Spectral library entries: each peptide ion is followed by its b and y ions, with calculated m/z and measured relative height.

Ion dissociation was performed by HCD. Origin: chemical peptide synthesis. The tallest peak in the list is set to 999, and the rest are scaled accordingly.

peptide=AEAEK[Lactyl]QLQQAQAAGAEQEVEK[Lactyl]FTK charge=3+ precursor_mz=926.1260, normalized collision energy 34
147.113: I = 751 (y1)
201.087: I = 999 (b2)
248.160: I = 264 (y2)
272.124: I = 327 (b3)
298.176: I = 122 (y4^2)
395.229: I = 587 (y3)
401.167: I = 170 (b4)
549.775: I = 91 (b9^2)
585.293: I = 176 (b10^2)
595.345: I = 683 (y4)
601.283: I = 316 (b5)
684.841: I = 177 (b12^2)
724.388: I = 628 (y5)
729.341: I = 663 (b6)
823.456: I = 540 (y6)
842.425: I = 413 (b7)
952.499: I = 434 (y7)
970.484: I = 268 (b8)
1080.557: I = 369 (y8)
1098.543: I = 247 (b9)
1169.580: I = 231 (b10)
1191.575: I = 150 (b21^2)
1209.600: I = 352 (y9)
1280.637: I = 165 (y10)
1337.658: I = 614 (y11)
1408.695: I = 340 (y12)
1479.733: I = 220 (y13)

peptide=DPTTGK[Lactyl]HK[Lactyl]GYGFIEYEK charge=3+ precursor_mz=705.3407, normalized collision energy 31
147.113: I = 729 (y1)
213.087: I = 999 (b2)
276.155: I = 364 (y2)
314.135: I = 493 (b3)
341.176: I = 45 (y5^2)
405.193: I = 19 (b7^2)
414.711: I = 30 (y6^2)
415.182: I = 35 (b4)
439.219: I = 534 (y3)
443.221: I = 15 (y7^2)
472.204: I = 27 (b5)
505.251: I = 79 (b8^2)
524.753: I = 25 (y8^2)
533.762: I = 42 (b9^2)
568.261: I = 500 (y4)
615.293: I = 67 (b10^2)
643.804: I = 30 (b11^2)
653.322: I = 153 (y10^2)
672.320: I = 54 (b6)
681.345: I = 375 (y5)
717.338: I = 21 (b12^2)
721.851: I = 416 (y11^2)
773.880: I = 36 (b13^2)
809.379: I = 50 (b7)
821.909: I = 195 (y12^2)
828.414: I = 195 (y6)
850.420: I = 603 (y13^2)
885.435: I = 814 (y7)
900.944: I = 774 (y14^2)
919.933: I = 14 (b15^2)
951.468: I = 724 (y15^2)
984.455: I = 17 (b16^2)
1009.495: I = 29 (b8)
1048.499: I = 212 (y8)
1066.516: I = 54 (b9)
1105.520: I = 623 (y9)
1229.580: I = 15 (b10)
1286.601: I = 19 (b11)
1305.636: I = 281 (y10)
1442.695: I = 86 (y11)

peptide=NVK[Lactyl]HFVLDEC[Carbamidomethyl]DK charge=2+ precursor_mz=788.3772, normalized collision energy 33
147.113: I = 680 (y1)
214.119: I = 330 (b2)
262.140: I = 359 (y2)
414.235: I = 999 (b3)
513.274: I = 36 (b8^2)
551.294: I = 426 (b4)
698.362: I = 459 (b5)
715.324: I = 83 (b11^2)
797.430: I = 293 (b6)
910.515: I = 129 (b7)
1154.584: I = 125 (b9)

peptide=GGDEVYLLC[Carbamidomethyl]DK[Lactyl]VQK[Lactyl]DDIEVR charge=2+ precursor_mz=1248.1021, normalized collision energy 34
175.119: I = 961 (y1)
230.077: I = 386 (b3)
274.187: I = 999 (y2)
359.120: I = 452 (b4)
403.230: I = 550 (y3)
458.188: I = 460 (b5)
516.314: I = 692 (y4)
621.251: I = 256 (b6)
631.341: I = 734 (y5)
734.336: I = 182 (b7)
746.368: I = 467 (y6)
946.484: I = 463 (y7)
1074.543: I = 775 (y8)
1173.611: I = 475 (y9)
1373.727: I = 458 (y10)
1488.754: I = 335 (y11)

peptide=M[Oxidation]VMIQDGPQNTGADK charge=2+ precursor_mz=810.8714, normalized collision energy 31
147.113: I = 282 (y1)
247.111: I = 773 (b2)
262.140: I = 459 (y2)
333.177: I = 39 (y3)
378.152: I = 999 (b3)
390.198: I = 204 (y4)
415.704: I = 12 (y8^2)
444.215: I = 105 (y9^2)
491.236: I = 420 (b4)
565.757: I = 17 (y11^2)
605.289: I = 107 (y6)
622.299: I = 151 (y12^2)
734.321: I = 28 (b6)
737.354: I = 7 (y14^2)
830.400: I = 145 (y8)
887.422: I = 367 (y9)
1002.449: I = 319 (y10)
1016.454: I = 41 (b9)
1130.497: I = 232 (b10)
1130.507: I = 232 (y11)
1231.545: I = 14 (b11)
1243.591: I = 201 (y12)
1374.632: I = 191 (y13)
1473.700: I = 7 (y14)

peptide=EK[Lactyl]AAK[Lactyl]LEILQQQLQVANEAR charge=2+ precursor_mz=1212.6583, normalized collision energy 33
175.119: I = 999 (y1)
246.156: I = 503 (y2)
330.166: I = 720 (b2)
375.199: I = 243 (y3)
401.203: I = 655 (b3)
472.240: I = 234 (b4)
489.242: I = 440 (y4)
560.279: I = 943 (y5)
659.347: I = 576 (y6)
672.356: I = 390 (b5)
785.440: I = 339 (b6)
787.406: I = 811 (y7)
900.490: I = 406 (y8)
914.483: I = 279 (b7)
1027.567: I = 245 (b8)
1028.548: I = 627 (y9)
1156.607: I = 461 (y10)
1284.666: I = 718 (y11)
1397.750: I = 783 (y12)
1510.834: I = 424 (y13)
1639.876: I = 328 (y14)
1752.960: I = 379 (y15)

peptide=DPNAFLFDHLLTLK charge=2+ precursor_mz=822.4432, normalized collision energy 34
147.113: I = 372 (y1)
213.087: I = 378 (b2)
260.197: I = 202 (y2)
327.130: I = 885 (b3)
361.245: I = 300 (y3)
398.167: I = 999 (b4)
474.329: I = 310 (y4)
493.787: I = 54 (y8^2)
529.241: I = 29 (b9^2)
545.235: I = 399 (b5)
550.329: I = 37 (y9^2)
587.413: I = 207 (y5)
623.863: I = 61 (y10^2)
658.320: I = 191 (b6)
659.382: I = 40 (y11^2)
724.472: I = 414 (y6)
764.930: I = 109 (y13^2)
805.388: I = 72 (b7)
839.499: I = 278 (y7)
920.415: I = 30 (b8)
986.567: I = 714 (y8)
1057.474: I = 98 (b9)
1099.651: I = 718 (y9)
1170.558: I = 116 (b10)
1246.719: I = 713 (y10)
1283.642: I = 81 (b11)
1317.757: I = 252 (y11)
1384.690: I = 54 (b12)
1431.799: I = 172 (y12)

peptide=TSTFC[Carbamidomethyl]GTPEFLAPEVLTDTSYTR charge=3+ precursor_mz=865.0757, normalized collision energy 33
175.119: I = 178 (y1)
189.087: I = 70 (b2)
220.119: I = 35 (y3^2)
276.167: I = 42 (y2)
439.230: I = 73 (y3)
526.262: I = 134 (y4)
597.234: I = 26 (b5)
627.310: I = 585 (y5)
641.320: I = 131 (y11^2)
742.337: I = 361 (y6)
755.303: I = 60 (b7)
843.384: I = 736 (y7)
956.468: I = 474 (y8)
981.398: I = 138 (b9)
1055.537: I = 398 (y9)
1128.467: I = 100 (b10)
1184.579: I = 176 (y10)
1281.632: I = 999 (y11)
1352.669: I = 145 (y12)

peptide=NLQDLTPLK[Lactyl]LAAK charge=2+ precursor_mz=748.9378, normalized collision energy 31
147.113: I = 188 (y1)
218.150: I = 136 (y2)
228.134: I = 494 (b2)
289.187: I = 179 (y3)
356.193: I = 319 (b3)
402.271: I = 226 (y4)
406.766: I = 84 (y7^2)
457.289: I = 2 (y8^2)
471.220: I = 227 (b4)
513.832: I = 9 (y9^2)
548.306: I = 19 (b9^2)
571.345: I = 8 (y10^2)
584.304: I = 24 (b5)
602.387: I = 88 (y5)
604.848: I = 5 (b10^2)
635.374: I = 24 (y11^2)
640.366: I = 23 (b11^2)
685.352: I = 22 (b6)
715.471: I = 58 (y6)
812.524: I = 999 (y7)
913.572: I = 573 (y8)
1026.656: I = 200 (y9)
1141.683: I = 504 (y10)
1269.741: I = 181 (y11)

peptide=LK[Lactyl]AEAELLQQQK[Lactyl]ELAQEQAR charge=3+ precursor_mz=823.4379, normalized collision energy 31
175.119: I = 999 (y1)
246.156: I = 4 (y2)
252.132: I = 18 (y4^2)
314.207: I = 250 (b2)
351.680: I = 20 (y6^2)
374.215: I = 75 (y3)
385.245: I = 60 (b3)
470.771: I = 8 (b8^2)
503.257: I = 79 (y4)
598.830: I = 7 (b10^2)
631.316: I = 105 (y5)
636.831: I = 58 (y10^2)
702.353: I = 157 (y6)
815.437: I = 152 (y7)
827.438: I = 35 (b13^2)
827.451: I = 35 (b7)
940.535: I = 12 (b8)
944.480: I = 137 (y8)
1048.050: I = 8 (b17^2)
1144.596: I = 100 (y9)
1196.652: I = 14 (b10)
1272.654: I = 70 (y10)
1400.713: I = 52 (y11)